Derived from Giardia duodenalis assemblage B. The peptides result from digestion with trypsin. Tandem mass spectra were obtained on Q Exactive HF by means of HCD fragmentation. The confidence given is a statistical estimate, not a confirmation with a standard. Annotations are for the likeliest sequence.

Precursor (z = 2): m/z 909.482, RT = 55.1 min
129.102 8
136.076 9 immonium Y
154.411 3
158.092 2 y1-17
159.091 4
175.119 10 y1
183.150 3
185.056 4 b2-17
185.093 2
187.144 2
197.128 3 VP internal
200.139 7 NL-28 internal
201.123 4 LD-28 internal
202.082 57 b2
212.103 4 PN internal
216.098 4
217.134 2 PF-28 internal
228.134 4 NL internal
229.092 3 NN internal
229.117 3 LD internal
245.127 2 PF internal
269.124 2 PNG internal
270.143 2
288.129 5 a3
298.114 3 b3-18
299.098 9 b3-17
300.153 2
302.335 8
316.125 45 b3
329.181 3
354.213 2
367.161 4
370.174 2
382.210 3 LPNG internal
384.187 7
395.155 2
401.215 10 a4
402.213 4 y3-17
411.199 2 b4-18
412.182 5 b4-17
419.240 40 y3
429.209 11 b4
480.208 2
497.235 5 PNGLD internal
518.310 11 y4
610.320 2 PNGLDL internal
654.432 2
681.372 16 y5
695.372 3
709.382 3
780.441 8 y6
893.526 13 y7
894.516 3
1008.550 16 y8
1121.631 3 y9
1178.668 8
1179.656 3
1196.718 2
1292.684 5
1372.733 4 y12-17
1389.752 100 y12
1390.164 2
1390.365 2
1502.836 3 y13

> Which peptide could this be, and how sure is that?
SNNLPNGLDLVYVPFR, 0.99

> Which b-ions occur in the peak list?
b2, b3 and b4.

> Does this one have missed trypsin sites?
None present.

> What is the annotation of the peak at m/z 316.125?
The peak at m/z 316.125 comes from b3, that is, the first 3 residues (SNN), charge 1+.

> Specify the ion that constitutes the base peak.
The signal at m/z 1389.752 is annotated y12: the last 12 residues (PNGLDLVYVPFR), charge 1+.